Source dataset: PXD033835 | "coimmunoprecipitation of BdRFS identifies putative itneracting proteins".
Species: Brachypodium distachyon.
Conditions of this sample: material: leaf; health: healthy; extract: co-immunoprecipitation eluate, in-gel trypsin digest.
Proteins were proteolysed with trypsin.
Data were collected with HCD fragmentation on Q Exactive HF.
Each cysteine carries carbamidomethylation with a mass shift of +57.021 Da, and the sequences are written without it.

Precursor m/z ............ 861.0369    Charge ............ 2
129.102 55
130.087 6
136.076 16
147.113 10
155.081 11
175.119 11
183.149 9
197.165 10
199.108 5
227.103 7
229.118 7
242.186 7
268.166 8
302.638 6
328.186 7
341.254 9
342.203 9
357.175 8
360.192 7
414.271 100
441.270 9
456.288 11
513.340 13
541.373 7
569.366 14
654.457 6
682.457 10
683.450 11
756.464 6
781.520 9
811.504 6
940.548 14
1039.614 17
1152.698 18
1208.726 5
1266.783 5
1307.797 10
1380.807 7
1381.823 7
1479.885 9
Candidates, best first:
  KIVDILVEQGIVPGIK (confident, 99%)
PTMs: none | Elemental formula: C80H141N19O22 | Precursor error: +5.5 ppm | Taxon: Brachypodium distachyon
Fragment assignments: 147.113 = y1; 414.271 = y4; 513.340 = y5; 683.450 = y7; 811.504 = y8; 940.548 = y9; 1039.614 = y10; 1152.698 = y11; 1380.807 = y13; 1479.885 = y14; 242.186 = b2; 341.254 = b3; 569.366 = b5; 682.457 = b6; 781.520 = b7; 1208.726 = b11; 1307.797 = b12; 129.102 = y1-H2O; 130.087 = y1-NH3; 541.373 = a5; 654.457 = a6; 155.081 = internal-PG; 229.118 = internal-DI; 268.166 = internal-PGI; 328.186 = internal-IVD; 342.203 = internal-DIL; 357.175 = internal-VEQ; 441.270 = internal-IVDI